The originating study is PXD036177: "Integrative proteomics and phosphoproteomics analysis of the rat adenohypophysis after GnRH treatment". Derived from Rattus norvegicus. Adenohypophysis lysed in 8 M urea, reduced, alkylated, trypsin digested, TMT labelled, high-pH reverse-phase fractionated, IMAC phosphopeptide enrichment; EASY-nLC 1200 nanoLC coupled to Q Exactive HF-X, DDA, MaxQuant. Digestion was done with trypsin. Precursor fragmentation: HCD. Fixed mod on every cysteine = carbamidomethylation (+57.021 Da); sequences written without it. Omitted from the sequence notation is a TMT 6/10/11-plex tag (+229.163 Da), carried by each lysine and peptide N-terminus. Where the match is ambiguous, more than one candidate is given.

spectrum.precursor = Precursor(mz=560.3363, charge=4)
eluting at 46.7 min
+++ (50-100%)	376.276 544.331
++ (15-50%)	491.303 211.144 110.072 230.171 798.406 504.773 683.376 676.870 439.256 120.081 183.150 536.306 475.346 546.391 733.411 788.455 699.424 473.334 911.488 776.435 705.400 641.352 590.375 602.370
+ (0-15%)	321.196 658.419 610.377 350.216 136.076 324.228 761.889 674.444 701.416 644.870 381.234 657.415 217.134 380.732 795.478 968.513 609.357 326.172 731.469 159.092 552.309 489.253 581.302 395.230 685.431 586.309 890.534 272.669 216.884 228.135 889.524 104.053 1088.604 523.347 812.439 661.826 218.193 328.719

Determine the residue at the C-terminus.
That is lysine (K).

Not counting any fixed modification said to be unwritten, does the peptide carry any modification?
Yes. The peptide carries the following: oxidation on M1.

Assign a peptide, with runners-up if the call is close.
M[Oxidation]FGIDKDAIVQAVK - confident, 99%

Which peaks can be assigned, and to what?
104.05 is imm. M | 120.08 is imm. F | 230.17 is whole tag | 376.28 is y1 | 475.35 is y2 | 544.33 is KDA internal | 546.39 is y3 | 581.30 is b3 | 641.35 is b7^2+ | 657.42 is y4-NH3 | 674.44 is y4 | 676.87 is b8^2+ | 733.41 is b9^2+